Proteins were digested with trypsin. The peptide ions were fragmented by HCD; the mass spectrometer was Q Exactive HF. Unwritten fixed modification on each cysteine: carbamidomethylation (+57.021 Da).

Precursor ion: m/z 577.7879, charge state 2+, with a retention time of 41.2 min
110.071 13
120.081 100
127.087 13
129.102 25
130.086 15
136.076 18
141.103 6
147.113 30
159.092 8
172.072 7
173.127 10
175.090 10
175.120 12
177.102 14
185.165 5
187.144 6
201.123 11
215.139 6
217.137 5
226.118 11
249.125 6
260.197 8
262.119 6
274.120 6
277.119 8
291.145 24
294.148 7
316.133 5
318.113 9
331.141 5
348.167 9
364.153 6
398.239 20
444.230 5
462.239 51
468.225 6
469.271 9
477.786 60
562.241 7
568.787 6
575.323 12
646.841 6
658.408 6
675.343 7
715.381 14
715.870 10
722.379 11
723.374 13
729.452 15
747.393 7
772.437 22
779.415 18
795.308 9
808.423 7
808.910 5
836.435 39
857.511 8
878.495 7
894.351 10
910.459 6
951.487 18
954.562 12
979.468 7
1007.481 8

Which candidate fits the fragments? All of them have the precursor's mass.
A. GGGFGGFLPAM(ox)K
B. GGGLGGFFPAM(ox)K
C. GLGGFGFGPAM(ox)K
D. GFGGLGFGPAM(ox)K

Candidate A: GGGFGGFLPAM(ox)K. The number of matched b and y ions is 7 for A, 4 for B, 3 for C and 5 for D.

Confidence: 0.99
Interpreted peaks: [(147.11, "y(1)"), (294.15, "y(2)"), (462.24, "y(4)"), (575.32, "y(5)"), (779.42, "y(7)"), (836.44, "y(8)"), (172.07, "b(3)"), (129.10, "y(1)-H2O"), (130.09, "y(1)-NH3"), (277.12, "y(2)-NH3"), (398.24, "y(4)-CH4SO"), (444.23, "y(4)-H2O"), (772.44, "y(8)-CH4SO"), (562.24, "b(7)-H2O"), (568.79, "p-H2O++"), (262.12, "int(GGF)"), (316.13, "int(PAM(ox))"), (120.08, "imm F")]